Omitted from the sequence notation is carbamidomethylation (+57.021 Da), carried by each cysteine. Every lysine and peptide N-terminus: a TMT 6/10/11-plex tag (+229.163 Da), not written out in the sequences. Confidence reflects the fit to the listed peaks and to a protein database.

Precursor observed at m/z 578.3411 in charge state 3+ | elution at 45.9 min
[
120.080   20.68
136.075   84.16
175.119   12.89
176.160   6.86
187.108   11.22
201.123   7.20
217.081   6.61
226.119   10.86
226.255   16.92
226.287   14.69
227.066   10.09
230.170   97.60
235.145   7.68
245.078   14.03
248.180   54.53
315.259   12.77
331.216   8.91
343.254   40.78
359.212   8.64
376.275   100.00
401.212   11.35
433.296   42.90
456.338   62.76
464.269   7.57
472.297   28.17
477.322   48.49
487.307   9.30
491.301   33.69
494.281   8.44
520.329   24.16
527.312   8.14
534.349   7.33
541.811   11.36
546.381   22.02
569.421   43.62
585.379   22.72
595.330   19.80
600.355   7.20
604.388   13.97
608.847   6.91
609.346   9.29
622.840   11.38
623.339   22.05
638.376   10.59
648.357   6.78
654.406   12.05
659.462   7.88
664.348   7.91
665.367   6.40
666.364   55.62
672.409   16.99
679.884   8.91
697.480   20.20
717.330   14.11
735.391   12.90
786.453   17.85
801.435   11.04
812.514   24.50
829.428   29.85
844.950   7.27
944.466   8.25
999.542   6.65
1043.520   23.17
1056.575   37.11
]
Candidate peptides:
#1 IILQDEDVTTK | 99%
Theoretical neutral mass: 1732.0024 Da
Intensity explained: 35%
Bonds covered: 8 of 10
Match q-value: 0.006
Residues the ladder does not order: E6-D7, V8-T9
Peaks accounted for:
* 376.275 = y1
* 230.170 = tag ion
* 456.338 = b2
* 477.322 = y2
* 569.421 = b3
* 343.254 = b1
* 1056.575 = b7
* 812.514 = b5
* 697.480 = b4
* 315.259 = a1

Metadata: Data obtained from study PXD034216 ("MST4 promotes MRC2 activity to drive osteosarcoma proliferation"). The material is from Homo sapiens. Protein digestion was performed with trypsin. Instrument used: Orbitrap Fusion. Fragmentation used: HCD.